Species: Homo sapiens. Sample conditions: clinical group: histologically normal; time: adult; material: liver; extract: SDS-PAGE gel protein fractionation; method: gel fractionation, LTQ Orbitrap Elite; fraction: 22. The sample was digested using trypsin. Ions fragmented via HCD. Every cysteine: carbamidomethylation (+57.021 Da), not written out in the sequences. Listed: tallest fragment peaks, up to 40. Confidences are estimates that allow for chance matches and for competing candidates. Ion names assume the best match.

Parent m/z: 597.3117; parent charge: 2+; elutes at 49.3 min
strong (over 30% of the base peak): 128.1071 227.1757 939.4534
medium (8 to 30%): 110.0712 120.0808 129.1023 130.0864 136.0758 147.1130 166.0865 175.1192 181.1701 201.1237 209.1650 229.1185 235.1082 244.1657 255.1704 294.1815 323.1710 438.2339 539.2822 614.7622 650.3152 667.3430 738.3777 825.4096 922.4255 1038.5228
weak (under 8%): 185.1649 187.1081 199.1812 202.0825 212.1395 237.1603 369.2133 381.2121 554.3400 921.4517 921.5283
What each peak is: a1 (128.1071), a2 (227.1757), y9 (939.4534), y5 (539.2822), y1-H2O (129.1023), y8 (825.4096), immonium F (120.0808), y4 (438.2339), y1 (147.1130), y7 (738.3777), y10 (1038.5228), b2 (255.1704), y9-NH3 (922.4255), y6 (667.3430), y6-NH3 (650.3152), internal-SF (235.1082), y1-NH3 (130.0864), y2 (294.1815), internal-NS (202.0825), b3 (369.2133), b2-H2O (237.1603), y3 (381.2121)
Best hit: [Acetyl]-IVNSAQTGSFK
Probability correct: 0.99
Mods: acetylation on the N-terminus
Elemental formula: C52H84N14O18
Calculated monoisotopic mass: 1192.6088 Da
Error: +0.0 ppm
Protein match: ATP synthase F(0) complex subunit g, mitochondrial (ATP5MG, O75964)
Measured neutral mass: 1192.609 Da